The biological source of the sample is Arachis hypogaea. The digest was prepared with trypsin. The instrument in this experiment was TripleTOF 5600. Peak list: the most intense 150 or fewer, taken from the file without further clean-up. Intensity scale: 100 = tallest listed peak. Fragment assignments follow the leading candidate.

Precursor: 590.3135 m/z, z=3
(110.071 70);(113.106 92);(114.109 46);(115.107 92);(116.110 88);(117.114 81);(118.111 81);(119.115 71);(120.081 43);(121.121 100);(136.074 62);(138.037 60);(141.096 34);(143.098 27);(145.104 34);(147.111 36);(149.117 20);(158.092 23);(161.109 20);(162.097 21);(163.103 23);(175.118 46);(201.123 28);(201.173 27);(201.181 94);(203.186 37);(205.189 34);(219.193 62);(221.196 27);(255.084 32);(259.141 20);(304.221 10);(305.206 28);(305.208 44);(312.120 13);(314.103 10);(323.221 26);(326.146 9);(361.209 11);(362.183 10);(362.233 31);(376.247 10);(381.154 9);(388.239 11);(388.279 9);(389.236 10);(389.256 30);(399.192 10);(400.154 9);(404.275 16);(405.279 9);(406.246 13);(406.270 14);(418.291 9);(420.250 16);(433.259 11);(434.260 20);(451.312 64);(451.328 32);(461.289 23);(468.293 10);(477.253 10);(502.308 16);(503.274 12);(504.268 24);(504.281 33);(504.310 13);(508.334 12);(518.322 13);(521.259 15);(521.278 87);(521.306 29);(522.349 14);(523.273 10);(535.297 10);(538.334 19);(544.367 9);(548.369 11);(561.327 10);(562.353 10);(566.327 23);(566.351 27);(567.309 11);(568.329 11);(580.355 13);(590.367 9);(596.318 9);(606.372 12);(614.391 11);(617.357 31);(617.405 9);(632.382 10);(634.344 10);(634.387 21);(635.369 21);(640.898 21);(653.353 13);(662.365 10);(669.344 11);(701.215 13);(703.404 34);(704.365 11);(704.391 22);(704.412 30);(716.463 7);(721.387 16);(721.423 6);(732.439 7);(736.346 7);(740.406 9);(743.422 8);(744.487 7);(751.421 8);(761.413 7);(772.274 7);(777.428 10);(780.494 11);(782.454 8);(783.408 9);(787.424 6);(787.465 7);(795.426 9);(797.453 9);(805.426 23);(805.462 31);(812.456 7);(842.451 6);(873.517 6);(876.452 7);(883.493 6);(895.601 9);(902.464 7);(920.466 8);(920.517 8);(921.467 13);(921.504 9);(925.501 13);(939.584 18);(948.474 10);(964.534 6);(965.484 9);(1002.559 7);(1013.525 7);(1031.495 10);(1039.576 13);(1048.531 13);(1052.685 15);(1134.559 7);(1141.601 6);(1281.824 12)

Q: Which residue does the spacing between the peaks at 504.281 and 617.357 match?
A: The spacing of 113.076 matches leucine or isoleucine (L/I), whose residue mass is 113.084.

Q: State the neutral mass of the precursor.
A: 1767.919 Da. Working: subtract the proton mass 1.00728 from the m/z, then multiply by 3.

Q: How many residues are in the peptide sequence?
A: Peptide length = 13 residues.

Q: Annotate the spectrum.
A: 113.106 reporter, 114.109 reporter, 115.107 reporter, 116.110 reporter, 117.114 reporter, 118.111 reporter, 119.115 reporter, 121.121 reporter, 158.092 y(1)-17, 175.118 y(1), 259.141 y(2)-17, 389.256 y(3), 503.274 b(2)-18, 504.281 y(4), 521.278 b(2), 606.372 a(3), 617.357 y(5), 703.404 b(4)-18, 704.391 y(6), 704.412 b(4)-18 iso1, 721.387 b(4), 787.424 y(7)-18, 805.426 y(7), 902.464 y(8)-18, 920.466 y(8), 1031.495 y(9)-17, 1048.531 y(9), 1134.559 b(8)-18

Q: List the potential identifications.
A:
* (+304.21)-TDLSQDTSIDITR (prob. 0.99)

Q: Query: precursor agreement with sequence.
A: The calculated m/z is 590.3125, so the error is +1.7 ppm.

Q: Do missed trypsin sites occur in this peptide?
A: None present.